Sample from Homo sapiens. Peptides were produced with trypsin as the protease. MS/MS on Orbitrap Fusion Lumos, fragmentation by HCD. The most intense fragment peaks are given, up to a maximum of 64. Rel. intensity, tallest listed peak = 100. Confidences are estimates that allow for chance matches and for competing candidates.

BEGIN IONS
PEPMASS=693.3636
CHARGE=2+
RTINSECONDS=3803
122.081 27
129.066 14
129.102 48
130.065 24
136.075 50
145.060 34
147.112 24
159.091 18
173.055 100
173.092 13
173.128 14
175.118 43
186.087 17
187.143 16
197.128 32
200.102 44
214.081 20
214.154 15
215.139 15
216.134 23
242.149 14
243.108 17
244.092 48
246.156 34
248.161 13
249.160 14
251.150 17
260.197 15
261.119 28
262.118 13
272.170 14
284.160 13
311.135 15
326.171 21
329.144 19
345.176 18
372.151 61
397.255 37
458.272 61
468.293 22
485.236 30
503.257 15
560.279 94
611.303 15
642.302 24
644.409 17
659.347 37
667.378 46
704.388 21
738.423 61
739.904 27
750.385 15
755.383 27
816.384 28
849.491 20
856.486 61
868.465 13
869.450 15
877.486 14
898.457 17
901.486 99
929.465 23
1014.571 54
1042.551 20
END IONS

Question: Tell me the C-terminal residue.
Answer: K, that is, lysine.

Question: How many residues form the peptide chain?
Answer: Number of residues: 12.

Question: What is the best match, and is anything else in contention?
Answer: (carb)-EAQLYAAQAHLK
Posterior probability: 0.90

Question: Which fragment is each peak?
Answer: y1 at 147.112, y2 at 260.197, y3 at 397.255, y4 at 468.293, y7 at 738.423, y8 at 901.486, y9 at 1014.571, b1 at 173.055, b2 at 244.092, b3 at 372.151, b4 at 485.236, y1-H2O at 129.102, b11-H2O 2+ at 611.303, a1 at 145.060, Imm-Y at 136.075

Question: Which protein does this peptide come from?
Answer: Nuclear autoantigenic sperm protein (NASP, P49321), residues 536 to 547.

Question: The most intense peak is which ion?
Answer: The annotation at m/z 173.055 is b1, which stands for the first residue (E), charge 1+.

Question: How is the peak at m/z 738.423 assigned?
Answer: The peak at m/z 738.423 comes from y7, that is, the last 7 residues (AAQAHLK), charge 1+.